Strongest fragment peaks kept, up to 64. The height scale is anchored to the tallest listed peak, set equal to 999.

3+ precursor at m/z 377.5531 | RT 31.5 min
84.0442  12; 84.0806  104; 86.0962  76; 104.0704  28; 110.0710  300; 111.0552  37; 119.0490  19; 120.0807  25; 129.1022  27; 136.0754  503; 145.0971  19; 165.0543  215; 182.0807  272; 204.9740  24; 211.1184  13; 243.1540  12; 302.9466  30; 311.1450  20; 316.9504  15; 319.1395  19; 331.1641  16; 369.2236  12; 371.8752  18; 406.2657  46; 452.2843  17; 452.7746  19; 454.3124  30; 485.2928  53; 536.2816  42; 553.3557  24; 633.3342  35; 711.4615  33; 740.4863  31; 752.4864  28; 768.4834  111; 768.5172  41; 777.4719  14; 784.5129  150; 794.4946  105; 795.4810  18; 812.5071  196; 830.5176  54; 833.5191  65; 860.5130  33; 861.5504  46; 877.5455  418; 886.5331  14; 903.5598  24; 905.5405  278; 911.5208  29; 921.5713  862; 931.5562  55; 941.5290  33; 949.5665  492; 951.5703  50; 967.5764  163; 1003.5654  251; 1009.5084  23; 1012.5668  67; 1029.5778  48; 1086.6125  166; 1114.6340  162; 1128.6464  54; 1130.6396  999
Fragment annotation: {"86.0962": "immonium L/I", "110.0710": "immonium H", "136.0754": "immonium Y", "145.0971": "a2", "182.0807": "y1", "319.1395": "y2", "371.8752": "precursor-NH3 3+", "485.2928": "b4", "711.4615": "b6", "784.5129": "a7", "794.4946": "b7-H2O", "795.4810": "b7-NH3", "812.5071": "b7", "921.5713": "a8", "931.5562": "b8-H2O", "941.5290": "y7-NH3", "949.5665": "b8", "1012.5668": "y8-NH3", "1130.6396": "precursor"}
Leading candidate: TARRLLTHY [very strong]
Mods: none
Calculated monoisotopic mass: 1129.6356 Da
Intensity explained: 59%
Backbone bonds with an ion: 4 of 8
From protein: Vacuolar protein sorting-associated protein 51 homolog (VPS51, Q9UID3)
Organism: Homo sapiens
Residues whose order the peaks leave open: T1-R4

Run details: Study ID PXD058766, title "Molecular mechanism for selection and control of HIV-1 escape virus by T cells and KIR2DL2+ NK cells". Organisms in this study: Homo sapiens and Human immunodeficiency virus 1. Sample conditions: strain: CD4.221-C*12:02; material: B lymphoblastoid cells; treatment: HIV-1 NL4-3 infection; genotype: virus wild type; time: 3 days post infection; extract: HLA class I peptides (W6/32 immunoprecipitation); fraction: odd fraction pool. No protease was used to prepare these peptides. The data come from Q Exactive HF.